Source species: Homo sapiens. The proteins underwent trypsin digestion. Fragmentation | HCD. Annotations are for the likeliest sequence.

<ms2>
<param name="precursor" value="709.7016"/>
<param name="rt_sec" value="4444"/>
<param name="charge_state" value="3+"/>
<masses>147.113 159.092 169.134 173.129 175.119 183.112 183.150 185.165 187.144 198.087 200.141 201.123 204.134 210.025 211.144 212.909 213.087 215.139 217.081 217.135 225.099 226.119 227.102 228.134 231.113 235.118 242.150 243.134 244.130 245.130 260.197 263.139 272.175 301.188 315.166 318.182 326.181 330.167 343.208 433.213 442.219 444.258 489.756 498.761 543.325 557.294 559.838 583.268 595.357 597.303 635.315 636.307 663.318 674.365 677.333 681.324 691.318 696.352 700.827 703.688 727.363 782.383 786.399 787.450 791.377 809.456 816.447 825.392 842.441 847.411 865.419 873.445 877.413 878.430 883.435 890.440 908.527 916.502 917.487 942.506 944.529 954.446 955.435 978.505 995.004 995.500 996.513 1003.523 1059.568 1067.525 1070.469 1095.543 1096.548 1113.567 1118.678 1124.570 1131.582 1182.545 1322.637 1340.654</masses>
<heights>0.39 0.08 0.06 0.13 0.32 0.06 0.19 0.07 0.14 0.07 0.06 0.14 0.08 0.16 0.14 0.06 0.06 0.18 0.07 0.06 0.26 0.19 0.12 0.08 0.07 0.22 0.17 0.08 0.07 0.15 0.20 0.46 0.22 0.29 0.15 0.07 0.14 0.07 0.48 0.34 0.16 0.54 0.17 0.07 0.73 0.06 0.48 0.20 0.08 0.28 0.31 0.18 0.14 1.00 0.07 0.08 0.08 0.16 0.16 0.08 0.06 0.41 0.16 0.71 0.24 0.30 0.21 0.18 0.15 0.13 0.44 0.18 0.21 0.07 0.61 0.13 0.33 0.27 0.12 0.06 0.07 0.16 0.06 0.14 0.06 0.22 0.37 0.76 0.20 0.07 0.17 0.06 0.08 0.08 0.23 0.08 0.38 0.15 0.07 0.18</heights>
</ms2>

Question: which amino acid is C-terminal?
That is arginine (R).

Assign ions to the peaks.
175.119 y1 +R; 343.208 y3 +PA; 444.258 y4 +T; 543.325 y5 +V; 674.365 y6 +M; 787.450 y7 +L; 1003.523 y9 +SE; 1131.582 y10 +Q; 235.118 b2 +HP; 635.315 b6; 782.383 b7 +F; 883.435 b8 +T; 442.219 b8²⁺; 996.513 b9 +L; 498.761 b9²⁺; 1124.570 b10 +Q; 1340.654 b12 +SE; 727.363 b13²⁺ +L; 326.181 y3-NH3; 1113.567 y10-H2O; 557.294 y10-H2O²⁺; 865.419 b8-H2O; 433.213 b8-H2O²⁺; 978.505 b9-H2O; 489.756 b9-H2O²⁺; 597.303 b11-H2O²⁺; 1322.637 b12-H2O; 173.129 VT-CO internal; 183.112 VT-H2O internal; 187.144 TL-CO internal; 201.123 VT internal; 215.139 TL internal; 217.081 SE internal; 217.135 LM-CO internal; 227.102 PE internal; 242.150 LQ internal; 243.134 EL internal; 245.130 LM internal; 318.182 GLF internal; 330.167 SEL internal

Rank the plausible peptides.
HPETGLFTLQSELMVTPAR, 0.99

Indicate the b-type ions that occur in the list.
b2, b6, b7, b8, b9, b10, b12 and b13.

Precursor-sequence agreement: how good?
m/z calculated: 709.7016. Resulting error: 0.0 ppm.

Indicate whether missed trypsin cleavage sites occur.
No missed sites.